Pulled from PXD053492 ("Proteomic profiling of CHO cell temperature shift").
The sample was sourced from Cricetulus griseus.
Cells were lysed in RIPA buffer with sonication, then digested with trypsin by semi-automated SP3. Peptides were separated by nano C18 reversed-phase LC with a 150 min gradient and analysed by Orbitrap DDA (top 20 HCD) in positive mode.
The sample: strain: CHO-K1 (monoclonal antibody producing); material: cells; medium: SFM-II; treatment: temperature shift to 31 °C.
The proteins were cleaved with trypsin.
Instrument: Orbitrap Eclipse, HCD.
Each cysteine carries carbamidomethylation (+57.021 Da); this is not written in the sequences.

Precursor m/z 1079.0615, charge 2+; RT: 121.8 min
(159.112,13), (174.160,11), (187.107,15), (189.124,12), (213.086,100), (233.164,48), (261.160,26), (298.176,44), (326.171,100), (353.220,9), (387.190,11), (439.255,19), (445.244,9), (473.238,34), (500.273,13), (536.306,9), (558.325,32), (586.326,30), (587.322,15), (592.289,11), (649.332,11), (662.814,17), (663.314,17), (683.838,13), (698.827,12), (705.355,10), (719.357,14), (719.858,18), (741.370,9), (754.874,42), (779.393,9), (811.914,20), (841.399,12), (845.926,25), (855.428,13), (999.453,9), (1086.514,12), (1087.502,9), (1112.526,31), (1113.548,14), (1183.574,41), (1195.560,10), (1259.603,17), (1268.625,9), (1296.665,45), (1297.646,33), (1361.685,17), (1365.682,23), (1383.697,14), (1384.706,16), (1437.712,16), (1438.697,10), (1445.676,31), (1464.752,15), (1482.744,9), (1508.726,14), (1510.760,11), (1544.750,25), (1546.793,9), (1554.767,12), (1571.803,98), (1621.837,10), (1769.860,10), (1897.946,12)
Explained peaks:
189.12	y2
233.16	a2
261.16	b2
326.17	internal PDI
439.26	internal DIPI
445.24	a4
473.24	b4
536.31	internal PDIPI
558.33	a5
586.33	b5
649.33	b12^2+
1297.65	b12
1361.69	y14
1571.80	y16
Top candidate: LFPDIPIGYSGHETGIAISVA, medium, 70%
Measured neutral mass: 2156.108 Da